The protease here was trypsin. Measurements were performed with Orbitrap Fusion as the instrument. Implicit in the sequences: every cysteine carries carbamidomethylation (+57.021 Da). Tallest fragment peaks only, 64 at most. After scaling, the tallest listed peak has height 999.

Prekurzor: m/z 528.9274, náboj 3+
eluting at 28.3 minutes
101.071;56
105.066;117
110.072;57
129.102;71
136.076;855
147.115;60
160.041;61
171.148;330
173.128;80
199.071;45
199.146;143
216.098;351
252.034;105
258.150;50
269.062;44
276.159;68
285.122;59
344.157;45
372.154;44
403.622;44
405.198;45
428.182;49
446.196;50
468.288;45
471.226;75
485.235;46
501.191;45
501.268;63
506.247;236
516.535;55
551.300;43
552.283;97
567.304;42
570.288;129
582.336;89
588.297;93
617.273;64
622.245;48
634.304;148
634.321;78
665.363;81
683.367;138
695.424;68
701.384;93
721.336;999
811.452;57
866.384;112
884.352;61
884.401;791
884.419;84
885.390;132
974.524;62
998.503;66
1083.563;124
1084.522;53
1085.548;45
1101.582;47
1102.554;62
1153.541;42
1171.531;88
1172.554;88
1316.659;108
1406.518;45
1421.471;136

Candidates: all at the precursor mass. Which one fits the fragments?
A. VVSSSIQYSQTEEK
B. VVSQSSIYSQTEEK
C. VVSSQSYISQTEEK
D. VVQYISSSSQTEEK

Result: B, VVSQSSIYSQTEEK.

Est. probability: 99%
Marked peaks: 147.115: y1 | 276.159: y2 | 405.198: y3 | 506.247: y4 | 634.304: y5 | 721.336: y6 | 884.401: y7 | 1084.522: y9 | 1171.531: y10 | 199.146: b2 | 501.268: b5 | 588.297: b6 | 701.384: b7 | 129.102: y1-H2O | 258.150: y2-H2O | 617.273: y5-NH3 | 866.384: y7-H2O | 1153.541: y10-H2O | 570.288: b6-H2O | 683.367: b7-H2O | 171.148: a2 | 216.098: internal SQ | 101.071: imm. Q | 136.076: imm. Y